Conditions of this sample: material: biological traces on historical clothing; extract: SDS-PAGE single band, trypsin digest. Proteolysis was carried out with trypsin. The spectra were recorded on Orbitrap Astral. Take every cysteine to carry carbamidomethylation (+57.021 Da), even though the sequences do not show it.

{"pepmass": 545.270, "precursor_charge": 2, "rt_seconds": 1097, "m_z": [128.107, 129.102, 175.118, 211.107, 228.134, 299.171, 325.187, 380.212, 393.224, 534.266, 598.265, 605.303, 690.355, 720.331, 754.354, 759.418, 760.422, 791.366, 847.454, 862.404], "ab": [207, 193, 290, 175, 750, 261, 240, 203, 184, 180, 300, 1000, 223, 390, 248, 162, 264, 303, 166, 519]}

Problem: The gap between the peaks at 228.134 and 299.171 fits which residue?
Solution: The residue mass of alanine (A) is 71.037, which matches the gap of 71.037.

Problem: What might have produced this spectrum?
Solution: LNAADPDFAR 99%

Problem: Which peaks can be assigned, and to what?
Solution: y1 at 175.118 | b2-NH3 at 211.107 | b2 at 228.134 | b3 at 299.171 | y3 at 393.224 | y5 at 605.303 | y6 at 720.331 | y7 at 791.366 | y8 at 862.404

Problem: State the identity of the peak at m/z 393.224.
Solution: The signal at m/z 393.224 is annotated y3: the last 3 residues (FAR), charge 1+.

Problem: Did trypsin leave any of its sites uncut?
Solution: Zero missed sites.

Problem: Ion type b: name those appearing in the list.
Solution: b2 and b3.

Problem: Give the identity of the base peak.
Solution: mz=605.303; ion=y5; description=the last 5 residues (PDFAR), charge 1+